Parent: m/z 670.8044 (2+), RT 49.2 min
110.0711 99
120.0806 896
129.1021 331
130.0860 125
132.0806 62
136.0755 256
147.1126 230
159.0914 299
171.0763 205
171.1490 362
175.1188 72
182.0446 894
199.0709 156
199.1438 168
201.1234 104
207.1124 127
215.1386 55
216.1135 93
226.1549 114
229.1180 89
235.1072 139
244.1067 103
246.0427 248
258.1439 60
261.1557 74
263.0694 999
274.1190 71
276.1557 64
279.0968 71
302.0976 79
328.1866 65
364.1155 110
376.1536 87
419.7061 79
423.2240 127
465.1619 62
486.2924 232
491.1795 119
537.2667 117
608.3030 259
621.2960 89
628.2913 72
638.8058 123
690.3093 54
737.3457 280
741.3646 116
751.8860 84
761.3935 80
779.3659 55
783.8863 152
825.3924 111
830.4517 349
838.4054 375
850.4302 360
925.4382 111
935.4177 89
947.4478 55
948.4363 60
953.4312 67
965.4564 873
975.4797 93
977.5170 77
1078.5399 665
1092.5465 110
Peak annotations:
mz,ion
147.1126,y(1)
276.1557,y(2)
423.2240,y(3)
537.2667,y(4)
608.3030,y(5)
737.3457,y(6)
850.4302,y(7)
965.4564,y(8)
1078.5399,y(9)
263.0694,b(2)
376.1536,b(3)
491.1795,b(4)
129.1021,y(1)-H2O
130.0860,y(1)-NH3
258.1439,y(2)-H2O
947.4478,y(8)-H2O
948.4363,y(8)-NH3
199.0709,b(2)-CH4SO
638.8058,parent-CH4SO 2+
201.1234,internal ID-CO
229.1180,internal ID
120.0806,Imm-F
Ranked matches:
1) DM[Oxidation]IDLEANFEK (prob. 0.99)
Mods: oxidation on M2
Formula: C57H89N13O22S
Calculated mass: 1339.5966 Da
Error: -1.7 ppm
Bonds covered: 9 of 10
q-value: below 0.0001

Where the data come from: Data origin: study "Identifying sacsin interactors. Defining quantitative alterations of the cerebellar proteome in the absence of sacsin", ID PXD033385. The study covers Homo sapiens and Mus musculus. Sample details: strain: C57BL/6; material: cerebellum; genotype: Sacs knockout; extract: whole tissue lysate (8 M urea); method: Orbitrap Exploris 480. enzyme=trypsin. Spectra were acquired by HCD fragmentation.